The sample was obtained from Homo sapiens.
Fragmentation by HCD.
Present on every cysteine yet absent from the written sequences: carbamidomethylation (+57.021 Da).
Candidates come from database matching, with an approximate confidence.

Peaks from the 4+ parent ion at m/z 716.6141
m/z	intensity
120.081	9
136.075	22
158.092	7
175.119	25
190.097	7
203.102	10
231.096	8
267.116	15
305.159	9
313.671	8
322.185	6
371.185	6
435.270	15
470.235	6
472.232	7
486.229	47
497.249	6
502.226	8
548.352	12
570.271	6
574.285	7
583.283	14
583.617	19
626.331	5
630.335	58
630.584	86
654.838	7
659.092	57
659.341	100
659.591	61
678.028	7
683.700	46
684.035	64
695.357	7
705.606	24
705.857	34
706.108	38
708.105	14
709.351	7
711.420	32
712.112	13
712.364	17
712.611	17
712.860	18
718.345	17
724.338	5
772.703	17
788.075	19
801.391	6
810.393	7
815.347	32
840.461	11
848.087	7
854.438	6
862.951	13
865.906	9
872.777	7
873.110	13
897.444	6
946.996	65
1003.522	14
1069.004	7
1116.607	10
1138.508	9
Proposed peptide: TEDRPTDRPAPPREEIYEYIIFR [0.99]
Modified residues: none
Calculated mass: 2862.4301 Da
Bonds covered: 15 of 22
Protein: Protein LSM14 homolog B (LSM14B, Q9BX40)
Location: 48-70
Order taken from the database: T1-E2, P5-D7, P9-A10, P11-R13
Interpreted peaks: 659.341 y21++++ M+1, 630.584 y20++++ M+1, 946.996 y15++, 684.035 y16+++ M+1, 659.591 y21++++ M+2, 630.335 y20++++, 659.092 y21++++, 486.229 b8++, 683.700 y16+++, 815.347 b7+, 711.420 y5+, 175.119 y1+, 136.075 Imm-Y, 583.617 b15+++ M+1, 788.075 y19+++, 712.860 p-H2O++++ M+3, 718.345 b18+++, 712.611 p-H2O++++ M+2, 712.364 p-H2O++++ M+1, 772.703 b19+++, 435.270 y3+, 583.283 b15+++, 1003.522 y7+, 862.951 y13++, 712.112 p-H2O++++, 548.352 y4+, 840.461 y6+, 1116.607 y8+, 203.102 a2+, 865.906 b15-NH3++, 305.159 y2-NH3+, 120.081 Imm-F, 502.226 b4+, 231.096 b2+, 158.092 y1-NH3+, 810.393 b20+++, 848.087 b21+++, 801.391 b14-NH3++, 497.249 b13+++, 322.185 y2+, 570.271 b10++, 854.438 y13-NH3++, 470.235 internal DRPT